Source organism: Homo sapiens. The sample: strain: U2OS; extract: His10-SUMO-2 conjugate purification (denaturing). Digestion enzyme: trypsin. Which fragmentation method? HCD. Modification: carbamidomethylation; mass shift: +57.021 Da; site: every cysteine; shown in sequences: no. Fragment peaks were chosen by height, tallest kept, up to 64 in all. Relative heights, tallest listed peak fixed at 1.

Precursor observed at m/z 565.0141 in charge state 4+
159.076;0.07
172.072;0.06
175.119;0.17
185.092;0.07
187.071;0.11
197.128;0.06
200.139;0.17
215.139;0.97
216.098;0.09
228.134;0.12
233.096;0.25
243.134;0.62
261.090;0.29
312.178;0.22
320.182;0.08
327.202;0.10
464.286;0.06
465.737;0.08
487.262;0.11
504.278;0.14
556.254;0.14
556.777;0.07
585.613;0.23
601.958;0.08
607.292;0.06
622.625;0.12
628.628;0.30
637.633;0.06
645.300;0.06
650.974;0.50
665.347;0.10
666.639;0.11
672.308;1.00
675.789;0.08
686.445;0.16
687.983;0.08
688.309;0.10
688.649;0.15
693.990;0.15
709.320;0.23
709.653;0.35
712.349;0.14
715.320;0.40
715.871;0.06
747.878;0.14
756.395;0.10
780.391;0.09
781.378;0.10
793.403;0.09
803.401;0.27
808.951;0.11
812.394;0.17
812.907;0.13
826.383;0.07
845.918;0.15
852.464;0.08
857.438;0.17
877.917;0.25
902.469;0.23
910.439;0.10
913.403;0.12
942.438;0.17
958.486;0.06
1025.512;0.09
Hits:
1) LEMEMEAARHEHQVM(ox)LMR	65%
2) LEMEMEAARHEHQVMLM(ox)R	30%
Too few site-determining ions to place the modification firmly.
Protein: Non-POU domain-containing octamer-binding protein (NONO, Q15233); Precursor neutral mass: 2256.027 Da
Peak annotations under the best match:
* 175.119 = y1
* 200.139 = int QV-CO
* 215.139 = a2
* 228.134 = int QV
* 233.096 = int EM-CO
* 243.134 = b2
* 261.090 = int EM
* 465.737 = y7(2+)
* 585.613 = y14(3+)
* 628.628 = y15(3+)
* 665.347 = y5
* 672.308 = y16(3+)
* 712.349 = y11(2+)
* 715.320 = y17(3+)
* 715.871 = y12-CH4SO(2+)
* 747.878 = y12(2+)
* 780.391 = y13-CH4SO(2+)
* 793.403 = y6
* 812.394 = y13(2+)
* 845.918 = y14-CH4SO(2+)
* 877.917 = y14(2+)
* 910.439 = y15-CH4SO(2+)
* 942.438 = y15(2+)